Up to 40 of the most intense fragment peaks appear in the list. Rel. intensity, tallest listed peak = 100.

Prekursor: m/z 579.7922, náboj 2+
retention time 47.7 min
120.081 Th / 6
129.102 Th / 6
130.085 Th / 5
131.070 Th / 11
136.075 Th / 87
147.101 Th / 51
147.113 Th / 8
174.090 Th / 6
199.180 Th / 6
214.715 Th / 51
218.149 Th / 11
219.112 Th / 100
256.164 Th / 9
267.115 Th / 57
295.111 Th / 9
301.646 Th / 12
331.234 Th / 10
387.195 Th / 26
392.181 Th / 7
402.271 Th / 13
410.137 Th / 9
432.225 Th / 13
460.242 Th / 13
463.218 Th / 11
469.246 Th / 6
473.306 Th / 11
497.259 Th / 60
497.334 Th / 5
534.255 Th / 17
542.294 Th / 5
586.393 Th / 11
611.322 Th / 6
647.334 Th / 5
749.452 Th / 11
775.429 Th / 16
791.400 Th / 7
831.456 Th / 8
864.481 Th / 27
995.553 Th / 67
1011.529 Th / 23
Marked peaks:
- y(1), 147.113
- y(2), 218.149
- y(3), 331.234
- y(4), 402.271
- y(5), 473.306
- y(6), 586.393
- y(7), 749.452
- y(8), 864.481
- b(2), 295.111
- b(3), 410.137
- y(1)-H2O, 129.102
- y(1)-NH3, 130.085
- a(2), 267.115
- internal LAA, 256.164
- internal DYL, 392.181
- internal DYLA, 463.218
- imm(Y), 136.075
Best match: YMDYLAALAK
ID confidence: probable, 90%
Cleavages seen: 8 of 9 | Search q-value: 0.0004 | Protein match: Proteasome subunit beta type-2 (Psmb2, Q9R1P3) | Residues: 117-126 | Protein's organism: Mus musculus | Stretches of unproven order: Y1-M2

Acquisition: Sample source (organism): Mus musculus. The digestion used trypsin. Tandem mass spectra were obtained on Q Exactive HF by means of HCD fragmentation.